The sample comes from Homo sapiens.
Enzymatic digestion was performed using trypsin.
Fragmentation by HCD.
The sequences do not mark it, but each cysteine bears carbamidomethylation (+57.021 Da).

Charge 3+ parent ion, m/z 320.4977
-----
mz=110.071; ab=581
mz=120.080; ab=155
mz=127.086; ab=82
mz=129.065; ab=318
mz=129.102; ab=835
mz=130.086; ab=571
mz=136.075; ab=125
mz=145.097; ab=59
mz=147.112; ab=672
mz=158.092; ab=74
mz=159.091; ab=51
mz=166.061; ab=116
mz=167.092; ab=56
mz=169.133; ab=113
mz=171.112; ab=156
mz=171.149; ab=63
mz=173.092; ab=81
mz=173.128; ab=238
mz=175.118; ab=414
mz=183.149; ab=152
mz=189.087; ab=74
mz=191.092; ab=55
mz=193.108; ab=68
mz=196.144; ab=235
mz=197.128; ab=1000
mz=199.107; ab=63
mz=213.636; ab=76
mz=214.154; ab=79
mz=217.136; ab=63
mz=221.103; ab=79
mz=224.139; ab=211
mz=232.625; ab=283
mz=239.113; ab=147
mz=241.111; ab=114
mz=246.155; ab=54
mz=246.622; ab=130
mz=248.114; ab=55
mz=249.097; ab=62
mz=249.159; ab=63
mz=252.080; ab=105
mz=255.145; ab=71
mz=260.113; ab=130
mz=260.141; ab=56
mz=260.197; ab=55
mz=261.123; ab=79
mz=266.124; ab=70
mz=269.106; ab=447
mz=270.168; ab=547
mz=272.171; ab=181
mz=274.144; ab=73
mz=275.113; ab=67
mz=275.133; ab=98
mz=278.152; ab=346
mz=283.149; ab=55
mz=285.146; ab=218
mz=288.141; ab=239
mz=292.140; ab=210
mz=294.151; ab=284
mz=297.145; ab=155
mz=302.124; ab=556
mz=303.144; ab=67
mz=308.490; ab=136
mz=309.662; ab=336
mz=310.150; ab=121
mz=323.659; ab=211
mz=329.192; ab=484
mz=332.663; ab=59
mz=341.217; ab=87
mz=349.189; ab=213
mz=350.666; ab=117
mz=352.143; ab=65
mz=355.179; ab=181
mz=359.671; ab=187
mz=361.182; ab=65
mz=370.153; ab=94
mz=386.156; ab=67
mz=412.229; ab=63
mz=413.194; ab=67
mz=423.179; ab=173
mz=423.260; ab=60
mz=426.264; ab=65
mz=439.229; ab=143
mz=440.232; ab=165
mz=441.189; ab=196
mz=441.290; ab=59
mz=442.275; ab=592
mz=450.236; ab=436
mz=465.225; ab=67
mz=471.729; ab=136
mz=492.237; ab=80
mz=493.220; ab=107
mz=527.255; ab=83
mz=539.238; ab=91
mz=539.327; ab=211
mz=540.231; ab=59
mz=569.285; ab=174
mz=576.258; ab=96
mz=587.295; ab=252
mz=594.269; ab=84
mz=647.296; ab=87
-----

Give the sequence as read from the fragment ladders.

Precursor m/z = 320.4977, charge = 3+, neutral mass = 958.471 Da.

y series, read from the C-terminus, starting from water plus a proton (19.018):
y1 147.112: +128.094 = K
y2 278.152: +131.040 = M
y3 349.189: +71.037 = A
y4 450.236: +101.047 = T
y5 587.295: +137.059 = H
Final y -> MH+: 372.18 = an unassigned stretch

What the steps support is <gap 372.18>HTAMK; they leave the rest open.

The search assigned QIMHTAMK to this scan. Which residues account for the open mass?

372.18 Da is QIM, whose residues add up to 372.183.
The peptide's calculated mass is 958.473 Da.

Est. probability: 99%
Fragment matches:
- 147.11: y1
- 278.15: y2
- 349.19: y3
- 450.24: y4
- 587.30: y5
- 294.15: y5^2
- 359.67: y6^2
- 129.10: y1-H2O
- 130.09: y1-NH3
- 260.14: y2-H2O
- 261.12: y2-NH3
- 569.29: y5-H2O
- 285.15: y5-H2O^2
- 350.67: y6-H2O^2
- 224.14: b2-H2O
- 355.18: b3-H2O
- 492.24: b4-H2O
- 493.22: b4-NH3
- 246.62: b4-H2O^2
- 594.27: b5-NH3
- 297.15: b5-H2O^2
- 332.66: b6-H2O^2
- 214.15: a2
- 292.14: int(HTA-H2O)
- 310.15: int(HTA)
- 352.14: int(MHT-H2O)
- 370.15: int(MHT)
- 441.19: int(MHTA)
- 110.07: H immonium